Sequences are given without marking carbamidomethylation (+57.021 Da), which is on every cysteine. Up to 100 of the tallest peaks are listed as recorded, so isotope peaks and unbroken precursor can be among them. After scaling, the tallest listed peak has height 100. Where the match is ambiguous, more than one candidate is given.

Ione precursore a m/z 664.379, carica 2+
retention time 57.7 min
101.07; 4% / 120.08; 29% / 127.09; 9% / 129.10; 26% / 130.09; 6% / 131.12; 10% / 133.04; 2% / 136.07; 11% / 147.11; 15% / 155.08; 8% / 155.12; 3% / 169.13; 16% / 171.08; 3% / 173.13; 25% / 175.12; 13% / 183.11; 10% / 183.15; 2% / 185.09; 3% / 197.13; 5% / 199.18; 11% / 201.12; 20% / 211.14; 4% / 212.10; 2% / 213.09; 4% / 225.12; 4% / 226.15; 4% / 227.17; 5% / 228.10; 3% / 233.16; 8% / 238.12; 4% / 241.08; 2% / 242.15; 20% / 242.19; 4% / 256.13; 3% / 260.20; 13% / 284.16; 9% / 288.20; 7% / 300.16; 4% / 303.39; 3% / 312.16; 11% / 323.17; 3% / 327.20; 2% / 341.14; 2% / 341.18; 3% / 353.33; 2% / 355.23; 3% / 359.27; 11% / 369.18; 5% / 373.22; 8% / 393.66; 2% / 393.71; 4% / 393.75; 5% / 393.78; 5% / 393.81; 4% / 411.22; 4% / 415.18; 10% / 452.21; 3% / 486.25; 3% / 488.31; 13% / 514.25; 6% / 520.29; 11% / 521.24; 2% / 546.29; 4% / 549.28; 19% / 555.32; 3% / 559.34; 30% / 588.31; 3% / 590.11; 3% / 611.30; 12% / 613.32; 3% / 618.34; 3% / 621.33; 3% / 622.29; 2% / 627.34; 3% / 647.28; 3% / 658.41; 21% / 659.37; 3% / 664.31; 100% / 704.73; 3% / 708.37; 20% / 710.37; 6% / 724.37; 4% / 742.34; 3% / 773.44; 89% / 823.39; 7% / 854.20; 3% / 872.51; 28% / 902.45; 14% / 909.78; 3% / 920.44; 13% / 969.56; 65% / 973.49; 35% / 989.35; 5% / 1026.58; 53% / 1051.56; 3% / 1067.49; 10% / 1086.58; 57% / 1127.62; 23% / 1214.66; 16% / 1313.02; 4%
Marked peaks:
147.11,y1 +K
260.20,y2 +L
359.27,y3 +V
488.31,y4 +E
559.34,y5 +A
658.41,y6 +V
773.44,y7 +D
872.51,y8 +V
969.56,y9 +P
1026.58,y10 +G
1127.62,y11 +T
1214.66,y12 +S
201.12,b2 +IS
555.32,b6
129.10,y1-H2O
130.09,y1-NH3
242.19,y2-H2O
183.11,b2-H2O
284.16,b3-H2O
341.18,b4-H2O
173.13,a2
127.09,internal-GP-CO
155.08,internal-GP
169.13,internal-PV-CO
197.13,internal-PV
238.12,internal-TGP-H2O
256.13,internal-TGP
300.16,internal-VAE
312.16,internal-PVD
369.18,internal-GPVD
411.22,internal-PVDV
415.18,internal-DVAE
611.30,internal-PVDVAE
Match: ISTGPVDVAEVLK (high)
Chemical formula: C59H102N14O20
Protein match: mitogen-activated protein kinase kinase (A0A3Q0KDI9)
Protein positions: 146-158
Looks chimeric with: LQLANEIEEIR (2+), giving y1 175.12, b2 242.15, y2 288.20, b3 355.23, y4 546.29, y5 659.37, y7 902.45, y8 973.49, y9 1086.58

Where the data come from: The sample is from Schistosoma mansoni. Conditions of this sample: material: esophageal fragment of adult worm; time: adult, 45 days after mouse infection. Digestion of the proteins employed trypsin. Spectra from Q Exactive HF.